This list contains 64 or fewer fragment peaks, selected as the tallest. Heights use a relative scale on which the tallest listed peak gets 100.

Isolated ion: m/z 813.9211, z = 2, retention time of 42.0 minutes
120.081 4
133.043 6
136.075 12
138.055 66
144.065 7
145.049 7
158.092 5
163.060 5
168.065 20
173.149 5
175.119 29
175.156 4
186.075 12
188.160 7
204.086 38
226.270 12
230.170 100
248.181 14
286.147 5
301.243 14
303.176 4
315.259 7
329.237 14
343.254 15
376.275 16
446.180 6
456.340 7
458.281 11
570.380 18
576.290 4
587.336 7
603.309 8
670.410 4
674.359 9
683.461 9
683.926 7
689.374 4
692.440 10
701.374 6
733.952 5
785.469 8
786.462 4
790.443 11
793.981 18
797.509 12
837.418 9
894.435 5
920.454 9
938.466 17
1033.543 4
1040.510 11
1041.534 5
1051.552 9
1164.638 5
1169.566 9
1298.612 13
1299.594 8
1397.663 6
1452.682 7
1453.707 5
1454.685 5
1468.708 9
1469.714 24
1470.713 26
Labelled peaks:
cleaved tag 230.170
y1 175.119
b6 938.466
a1 301.243
b1 329.237
y10 1298.612
immonium Y 136.075
y8 1040.510
b2 458.281
b6-H2O 920.454
y9 1169.566
b5 837.418
b7 1051.552
b4 674.359
y3-NH3 446.180
immonium C(cam) 133.043
y1-NH3 158.092
b8 1164.638
y2-NH3 286.147
y2 303.176
b7-H2O 1033.543
y4 576.290
y5 689.374
What it could be:
1. (tmt)-VEESYTILC(cam)QR [near certain, 99%]
Molecular formula: C67[13C]4H116N17[15N]O23S
Precursor error: -0.6 ppm
Explained intensity: 40%
Backbone bonds with an ion: 10 of 10
Organism: Homo sapiens
Measured neutral mass: 1625.828 Da

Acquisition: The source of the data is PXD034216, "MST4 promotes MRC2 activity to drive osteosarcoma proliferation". Sample source (organism): Homo sapiens. Recorded for this sample: strain: SaOS-2; material: osteosarcoma cells; tmt mix: MST4 overexpression and empty vector control, three replicates each. The peptides come from proteins digested with trypsin. Fragmentation: HCD; instrument: Orbitrap Fusion.